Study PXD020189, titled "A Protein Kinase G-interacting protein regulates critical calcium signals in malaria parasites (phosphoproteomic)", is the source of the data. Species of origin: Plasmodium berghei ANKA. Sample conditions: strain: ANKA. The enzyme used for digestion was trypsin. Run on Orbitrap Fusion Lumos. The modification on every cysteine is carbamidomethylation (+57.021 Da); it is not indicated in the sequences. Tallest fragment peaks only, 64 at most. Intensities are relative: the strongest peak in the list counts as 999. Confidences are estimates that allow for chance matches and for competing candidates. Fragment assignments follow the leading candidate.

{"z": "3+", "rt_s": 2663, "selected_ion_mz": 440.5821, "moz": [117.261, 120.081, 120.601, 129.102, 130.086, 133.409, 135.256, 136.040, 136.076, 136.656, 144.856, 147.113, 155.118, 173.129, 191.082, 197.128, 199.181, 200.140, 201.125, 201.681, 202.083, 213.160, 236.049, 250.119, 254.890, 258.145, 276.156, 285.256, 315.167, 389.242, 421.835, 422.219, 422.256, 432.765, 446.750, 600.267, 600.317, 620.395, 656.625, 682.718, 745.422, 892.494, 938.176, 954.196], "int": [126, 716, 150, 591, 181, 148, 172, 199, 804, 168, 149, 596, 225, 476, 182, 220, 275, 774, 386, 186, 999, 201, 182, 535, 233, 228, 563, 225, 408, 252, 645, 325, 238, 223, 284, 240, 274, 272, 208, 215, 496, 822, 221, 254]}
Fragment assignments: 147.11 (y1); 276.16 (y2); 389.24 (y3); 745.42 (y6); 892.49 (y7); 446.75 (y7^2); 201.13 (b2); 315.17 (b3); 129.10 (y1-H2O); 130.09 (y1-NH3); 258.15 (y2-H2O); 173.13 (a2); 120.08 (imm F)
Proposed peptides:
* LSNIFNNKIEK (confidence 0.99)
Formula: C59H98N16O18 | Precursor error: -0.0 ppm | Intensity explained: 39% | Bond coverage: 7 of 10 | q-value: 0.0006